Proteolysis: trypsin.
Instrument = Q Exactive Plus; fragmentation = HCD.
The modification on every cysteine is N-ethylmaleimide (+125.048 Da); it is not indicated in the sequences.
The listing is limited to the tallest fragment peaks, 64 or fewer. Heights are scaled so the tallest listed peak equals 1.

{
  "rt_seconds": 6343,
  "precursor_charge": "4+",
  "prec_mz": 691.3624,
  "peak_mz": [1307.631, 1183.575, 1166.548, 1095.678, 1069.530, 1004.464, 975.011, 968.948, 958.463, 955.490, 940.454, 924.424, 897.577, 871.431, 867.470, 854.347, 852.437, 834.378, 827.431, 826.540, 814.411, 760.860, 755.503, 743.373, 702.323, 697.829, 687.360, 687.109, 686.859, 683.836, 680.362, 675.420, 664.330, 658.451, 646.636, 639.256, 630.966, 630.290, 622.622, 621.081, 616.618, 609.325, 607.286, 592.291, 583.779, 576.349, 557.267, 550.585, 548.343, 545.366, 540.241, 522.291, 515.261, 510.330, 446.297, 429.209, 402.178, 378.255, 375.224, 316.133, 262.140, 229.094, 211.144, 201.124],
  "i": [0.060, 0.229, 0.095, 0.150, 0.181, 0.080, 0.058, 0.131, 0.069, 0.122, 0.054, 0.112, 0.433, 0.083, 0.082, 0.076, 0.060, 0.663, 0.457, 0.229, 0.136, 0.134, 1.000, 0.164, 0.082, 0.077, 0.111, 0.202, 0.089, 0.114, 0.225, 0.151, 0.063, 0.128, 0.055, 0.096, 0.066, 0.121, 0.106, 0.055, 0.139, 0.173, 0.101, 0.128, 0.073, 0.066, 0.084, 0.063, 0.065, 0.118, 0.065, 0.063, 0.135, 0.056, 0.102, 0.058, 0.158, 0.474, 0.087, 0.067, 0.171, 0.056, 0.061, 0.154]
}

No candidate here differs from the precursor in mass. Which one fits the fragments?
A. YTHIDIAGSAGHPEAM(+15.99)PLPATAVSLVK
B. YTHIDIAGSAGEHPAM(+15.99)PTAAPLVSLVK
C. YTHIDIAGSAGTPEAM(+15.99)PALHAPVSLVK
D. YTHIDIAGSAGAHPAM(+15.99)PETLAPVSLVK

B (YTHIDIAGSAGEHPAM(+15.99)PTAAPLVSLVK). b and y ions matched in the spectrum: 15 for A, 23 for B, 11 for C and 13 for D.

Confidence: high, 99%
Explained peaks: 755.50 (y7); 834.38 (b16^2+); 378.26 (y7^2+); 897.58 (y9); 826.54 (y8); 687.11 (precursor-NH3^4+); 743.37 (b6); 402.18 (b3); 201.12 (internal SL); 1095.68 (y11); 814.41 (b7); 515.26 (b4); 760.86 (b15^2+); 968.95 (b19^2+); 658.45 (y6); 630.29 (b5); 545.37 (y5); 924.42 (b18-H2O^2+); 687.36 (precursor-NH3^4+ 13C); 622.62 (b18^3+); 446.30 (y4); 686.86 (precursor-H2O^4+); 871.43 (b8); 867.47 (y17^2+); 1004.46 (b20^2+); 958.46 (b9); 316.13 (internal PAM(+15.99)); 548.34 (y11^2+); 211.14 (internal PL); 975.01 (y20^2+); 510.33 (internal PLVSL); 940.45 (b9-H2O)